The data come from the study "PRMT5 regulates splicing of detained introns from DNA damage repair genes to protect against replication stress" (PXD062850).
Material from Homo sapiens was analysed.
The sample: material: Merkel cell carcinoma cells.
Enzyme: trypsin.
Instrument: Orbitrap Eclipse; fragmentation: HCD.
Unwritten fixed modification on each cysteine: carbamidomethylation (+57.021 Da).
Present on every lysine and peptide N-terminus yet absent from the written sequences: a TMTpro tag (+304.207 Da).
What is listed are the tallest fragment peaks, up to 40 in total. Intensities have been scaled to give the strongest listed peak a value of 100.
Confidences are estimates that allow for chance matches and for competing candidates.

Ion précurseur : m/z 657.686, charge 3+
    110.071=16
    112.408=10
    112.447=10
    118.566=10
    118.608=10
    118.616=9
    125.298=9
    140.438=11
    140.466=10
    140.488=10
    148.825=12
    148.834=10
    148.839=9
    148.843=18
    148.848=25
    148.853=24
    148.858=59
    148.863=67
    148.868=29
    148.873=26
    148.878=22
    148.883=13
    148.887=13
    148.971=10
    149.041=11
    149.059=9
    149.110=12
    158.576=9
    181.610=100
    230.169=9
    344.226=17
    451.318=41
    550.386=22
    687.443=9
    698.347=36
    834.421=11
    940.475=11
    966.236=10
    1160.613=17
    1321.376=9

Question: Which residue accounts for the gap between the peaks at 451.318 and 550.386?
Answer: Measured gap 99.068 versus residue mass 99.068: a match to valine (V).

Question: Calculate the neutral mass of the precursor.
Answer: M = (m/z − 1.00728) × 3 = 1970.036 Da.

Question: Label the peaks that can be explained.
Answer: y1 +K at 451.32, y2 +V at 550.39, y3 +H at 687.44, y3^2+ at 344.23, y7 at 1160.61, b3 +MFD at 698.35, b5 +LE at 940.48, immonium H at 110.07

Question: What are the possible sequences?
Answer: {"MFDLETNEHVK": "99%"}

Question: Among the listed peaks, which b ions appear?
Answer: b3 and b5.

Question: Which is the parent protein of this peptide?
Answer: A-type potassium channel modulatory protein DPP6 (DPP6, P42658), residues 573 to 583.

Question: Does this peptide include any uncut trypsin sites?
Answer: No missed cleavages.

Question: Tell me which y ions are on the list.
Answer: y1, y2, y3 and y7.